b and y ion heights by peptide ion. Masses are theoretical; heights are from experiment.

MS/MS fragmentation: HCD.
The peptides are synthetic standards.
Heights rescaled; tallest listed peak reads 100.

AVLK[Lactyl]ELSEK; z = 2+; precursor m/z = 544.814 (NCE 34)
147.113 15 y1
171.113 39 b2
276.155 4 y2
284.197 4 b3
363.187 24 y3
403.219 4 y6++
459.761 27 y7++
476.271 20 y4
484.313 1 b4
605.314 44 y5
613.356 1 b5
805.430 69 y6
918.514 100 y7
1017.583 3 y8

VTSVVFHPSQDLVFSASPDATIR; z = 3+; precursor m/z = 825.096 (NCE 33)
175.119 19 y1
201.123 18 b2
288.155 4 b3
288.203 3 y2
336.687 17 y6++
380.203 3 y7++
387.224 9 b4
389.251 6 y3
460.288 54 y4
486.292 4 b5
541.785 3 b10++
575.315 10 y5
599.299 10 b11++
655.841 6 b12++
672.367 84 y6
696.362 2 y13++
759.400 85 y7
760.391 26 y14++
770.420 18 b7
830.437 54 y8
917.469 80 y9
954.504 2 b9
1064.537 100 y10
1082.563 5 b10
1163.605 16 y11
1197.590 53 b11
1310.674 51 b12
1409.742 24 b13
1703.860 7 y16

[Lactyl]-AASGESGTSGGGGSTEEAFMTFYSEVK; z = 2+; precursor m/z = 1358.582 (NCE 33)
147.113 27 y1
246.181 42 y2
375.224 21 y3
462.256 93 y4
625.319 100 y5
772.388 45 y6
873.435 65 y7
991.396 6 b12

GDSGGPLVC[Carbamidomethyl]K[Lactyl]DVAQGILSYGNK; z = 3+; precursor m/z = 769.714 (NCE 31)
131.081 6 y2++
147.113 62 y1
173.056 12 b2
260.088 15 b3
261.156 17 y2
317.109 11 b4
318.177 52 y3
341.182 7 y6++
374.131 23 b5
426.235 16 y8++
481.241 84 y4
568.273 100 y5
575.317 6 y11++
579.758 8 b11++
584.267 31 b7
664.811 10 b13++
681.357 91 y6
683.336 43 b8
728.840 2 b14++
757.351 7 b15++
794.441 16 y7
813.893 6 b16++
851.462 73 y8
979.521 26 y9
1024.528 5 y19++
1050.558 36 y10
1068.044 3 y20++
1149.626 7 y11
1257.578 3 b12

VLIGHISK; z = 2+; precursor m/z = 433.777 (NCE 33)
147.113 42 y1
213.160 40 b2
234.145 26 y2
327.700 9 y6++
347.229 35 y3
484.288 21 y4
541.309 70 y5
654.393 100 y6
767.477 31 y7

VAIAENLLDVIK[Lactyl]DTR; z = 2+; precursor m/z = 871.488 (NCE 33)
171.113 9 b2
175.119 100 y1
276.167 12 y2
284.197 4 b3
355.234 7 b4
391.194 3 y3
704.394 3 y5
803.462 4 y6
918.489 4 y7
1031.573 3 y8
1258.700 3 y10

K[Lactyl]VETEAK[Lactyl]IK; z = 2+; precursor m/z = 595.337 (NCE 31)
147.113 17 y1
260.197 9 y2
300.192 26 b2
330.166 3 b5++
429.234 9 b3
460.313 13 y3
530.282 6 b4
531.350 12 y4
659.325 2 b5
660.393 9 y5
730.362 4 b6
761.440 25 y6
890.483 100 y7
930.478 2 b7
989.551 20 y8
1043.562 1 b8

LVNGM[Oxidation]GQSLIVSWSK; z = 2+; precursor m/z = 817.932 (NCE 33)
147.113 17 y1
213.160 42 b2
234.145 56 y2
327.203 12 b3
384.224 7 b4
420.224 30 y3
507.256 100 y4
606.325 59 y5
719.409 35 y6
832.493 17 y7
916.456 8 b9
919.525 45 y8
1047.583 12 y9
1104.605 50 y10
1251.640 8 y11
1308.662 15 y12
1422.705 12 y13

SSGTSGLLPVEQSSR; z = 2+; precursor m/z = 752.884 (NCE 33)
175.071 3 b2
175.119 4 y1
232.093 1 b3
262.151 1 y2
333.140 3 b4
349.183 2 y3
401.706 2 y7++
420.173 1 b5
458.248 1 y8++
477.194 1 b6
477.242 6 y4
590.278 4 b7
606.284 5 y5
703.362 2 b8
705.353 3 y6
802.405 100 y7
915.489 30 y8
1028.573 7 y9
1085.595 17 y10
1172.627 15 y11
1273.675 1 y12
1330.696 1 y13

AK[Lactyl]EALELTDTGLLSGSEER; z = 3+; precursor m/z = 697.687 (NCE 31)
175.119 100 y1
272.160 38 b2
304.162 18 y2
357.687 1 b6++
389.190 9 y7++
401.203 21 b3
433.204 1 y3
472.240 11 b4
520.236 8 y4
522.266 9 b9++
572.790 3 b10++
577.258 32 y5
582.281 4 y11++
664.290 62 y6
689.346 1 y13++
714.367 11 b6
753.868 2 y14++
757.901 5 b14++
777.374 20 y7
827.451 14 b7
890.458 16 y8
894.449 1 b17++
928.499 4 b8
947.479 17 y9
1163.554 1 y11
1377.686 1 y13